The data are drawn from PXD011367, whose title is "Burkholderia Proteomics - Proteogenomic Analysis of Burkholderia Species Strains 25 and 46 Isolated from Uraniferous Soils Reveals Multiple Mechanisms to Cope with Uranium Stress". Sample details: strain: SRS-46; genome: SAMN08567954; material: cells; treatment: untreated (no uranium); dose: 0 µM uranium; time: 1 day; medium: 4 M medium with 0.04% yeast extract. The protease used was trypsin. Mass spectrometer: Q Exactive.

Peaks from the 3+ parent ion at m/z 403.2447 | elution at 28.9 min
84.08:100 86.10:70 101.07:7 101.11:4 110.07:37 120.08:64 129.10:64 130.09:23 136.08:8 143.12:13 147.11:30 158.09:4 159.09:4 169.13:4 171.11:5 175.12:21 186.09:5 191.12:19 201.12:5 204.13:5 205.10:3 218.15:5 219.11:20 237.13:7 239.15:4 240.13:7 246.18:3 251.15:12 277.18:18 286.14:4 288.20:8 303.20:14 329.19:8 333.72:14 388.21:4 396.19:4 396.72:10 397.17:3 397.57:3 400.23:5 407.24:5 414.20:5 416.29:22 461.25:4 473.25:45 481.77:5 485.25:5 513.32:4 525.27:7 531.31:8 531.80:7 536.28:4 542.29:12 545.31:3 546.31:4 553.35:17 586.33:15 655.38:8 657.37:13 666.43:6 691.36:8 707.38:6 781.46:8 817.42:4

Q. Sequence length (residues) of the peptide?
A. Length: 11 residues.

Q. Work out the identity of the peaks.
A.
| m/z | ion |
|---|---|
| 147.11 | y1 |
| 246.18 | y2 |
| 303.20 | y3 |
| 416.29 | y4 |
| 553.35 | y5 |
| 277.18 | y5++ |
| 666.43 | y6 |
| 333.72 | y6++ |
| 781.46 | y7 |
| 542.29 | b5 |
| 655.38 | b6 |
| 396.72 | b7++ |
| 481.77 | b9++ |
| 531.31 | b10++ |
| 129.10 | y1-H2O |
| 130.09 | y1-NH3 |
| 531.80 | y10-NH3++ |
| 239.15 | b2-H2O |
| 240.13 | b2-NH3 |
| 120.08 | b2-H2O++ |
| 525.27 | b5-NH3 |
| 388.21 | b7-NH3++ |
| 101.11 | a1 |
| 397.57 | precursor-NH3+++ |
| 143.12 | internal-GL-CO |
| 158.09 | internal-QG-CO |
| 171.11 | internal-GL |
| 186.09 | internal-QG |
| 251.15 | internal-IH |
| 286.14 | internal-GLD |
| 407.24 | internal-HLGV |
| 414.20 | internal-QGLD |
| 84.08 | imm K-NH3 |
| 86.10 | imm L/I |
| 101.07 | imm Q |
| 110.07 | imm H |

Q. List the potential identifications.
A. KQGLDIHLGVK (confidence 99%)